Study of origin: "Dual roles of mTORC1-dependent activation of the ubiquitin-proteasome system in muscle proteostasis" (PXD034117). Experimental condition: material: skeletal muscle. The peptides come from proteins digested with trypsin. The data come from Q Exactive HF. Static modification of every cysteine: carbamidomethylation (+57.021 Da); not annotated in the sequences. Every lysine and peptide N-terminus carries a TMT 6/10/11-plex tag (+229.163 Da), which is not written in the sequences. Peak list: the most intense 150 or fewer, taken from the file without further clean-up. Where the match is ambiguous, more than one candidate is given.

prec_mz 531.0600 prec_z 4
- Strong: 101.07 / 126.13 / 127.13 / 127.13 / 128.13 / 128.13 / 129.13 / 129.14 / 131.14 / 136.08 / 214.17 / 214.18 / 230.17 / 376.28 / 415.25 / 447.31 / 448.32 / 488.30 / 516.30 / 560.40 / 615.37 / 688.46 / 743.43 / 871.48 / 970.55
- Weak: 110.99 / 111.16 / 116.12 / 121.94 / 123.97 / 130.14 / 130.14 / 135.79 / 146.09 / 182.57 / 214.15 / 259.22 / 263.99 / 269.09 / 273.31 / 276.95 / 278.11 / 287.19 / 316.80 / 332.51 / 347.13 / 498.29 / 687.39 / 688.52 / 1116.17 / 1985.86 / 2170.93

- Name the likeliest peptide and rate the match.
  GQTVQQVYNSVGALAK
Reliability: 0.99

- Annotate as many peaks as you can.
  101.07,imm(Q)
126.13,reporter ion
127.13,reporter ion
127.13,reporter ion
128.13,reporter ion
128.13,reporter ion
129.13,reporter ion
129.14,reporter ion
130.14,reporter ion
130.14,reporter ion
131.14,reporter ion
136.08,imm(Y)
230.17,intact tag
278.11,YN internal
287.19,b1+
376.28,y1+
415.25,b2+
447.31,y2+
448.32,y2+ isotope
488.30,a3+
498.29,b3-H2O+
516.30,b3+
560.40,y3+
615.37,b4+
688.46,y5+
743.43,b5+
871.48,b6+
970.55,b7+

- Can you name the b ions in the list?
  b1, b2, b3, b4, b5, b6 and b7.

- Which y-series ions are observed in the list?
  y1, y2, y3 and y5.

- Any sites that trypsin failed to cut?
  Missed sites: 0.

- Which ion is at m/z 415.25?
  m/z 415.25 is b2+: the first 2 residues (GQ), charge 1+.